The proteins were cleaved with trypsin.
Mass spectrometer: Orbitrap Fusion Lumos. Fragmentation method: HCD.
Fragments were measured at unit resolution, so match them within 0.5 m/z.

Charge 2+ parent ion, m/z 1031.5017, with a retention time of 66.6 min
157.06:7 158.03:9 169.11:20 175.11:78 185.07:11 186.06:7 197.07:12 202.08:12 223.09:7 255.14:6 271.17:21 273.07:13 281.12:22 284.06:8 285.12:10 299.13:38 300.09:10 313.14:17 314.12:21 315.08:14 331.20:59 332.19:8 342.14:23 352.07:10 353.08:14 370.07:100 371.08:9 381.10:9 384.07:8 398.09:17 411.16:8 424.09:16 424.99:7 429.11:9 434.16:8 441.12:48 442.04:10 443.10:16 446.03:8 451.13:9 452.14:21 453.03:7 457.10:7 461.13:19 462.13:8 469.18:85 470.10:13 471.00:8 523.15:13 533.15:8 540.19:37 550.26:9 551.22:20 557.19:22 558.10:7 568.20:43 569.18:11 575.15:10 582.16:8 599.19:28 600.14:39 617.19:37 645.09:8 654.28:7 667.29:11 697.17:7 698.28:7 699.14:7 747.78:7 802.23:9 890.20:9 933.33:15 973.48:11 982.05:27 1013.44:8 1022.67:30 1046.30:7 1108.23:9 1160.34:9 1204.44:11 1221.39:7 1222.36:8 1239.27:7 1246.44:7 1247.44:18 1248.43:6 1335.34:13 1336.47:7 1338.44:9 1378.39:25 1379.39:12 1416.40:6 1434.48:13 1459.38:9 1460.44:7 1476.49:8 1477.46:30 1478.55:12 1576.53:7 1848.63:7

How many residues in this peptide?
Residue count: 19.

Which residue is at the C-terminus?
Arginine (R)

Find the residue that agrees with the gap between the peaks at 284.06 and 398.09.
The residue mass of asparagine (N) is 114.04, which matches the gap of 114.03.

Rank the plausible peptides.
{"VPSNAVVMSNLMSDGNDRR": "99%"}

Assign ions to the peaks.
157.06 (y1-H2O); 158.03 (y1-NH3); 169.11 (a2); 175.11 (y1); 197.07 (b2); 284.06 (b3); 313.14 (y2-H2O); 314.12 (y2-NH3); 331.20 (y2); 370.07 (a4); 381.10 (b4-NH3); 398.09 (b4); 429.11 (y3-NH3); 441.12 (a5); 451.13 (b5-H2O); 452.14 (b5-NH3); 453.03 (b5-NH3 13C); 469.18 (b5); 470.10 (b5 13C); 540.19 (a6); 550.26 (b6-H2O); 551.22 (b6-NH3); 568.20 (b6); 569.18 (b6 13C); 599.19 (y5-H2O); 617.19 (y5); 667.29 (b7); 698.28 (y12^2); 747.78 (y13^2); 802.23 (y7-NH3); 933.33 (y8-NH3 or y17^2); 982.05 (y18^2); 1022.67 (parent-H2O^2); 1246.44 (y11-H2O)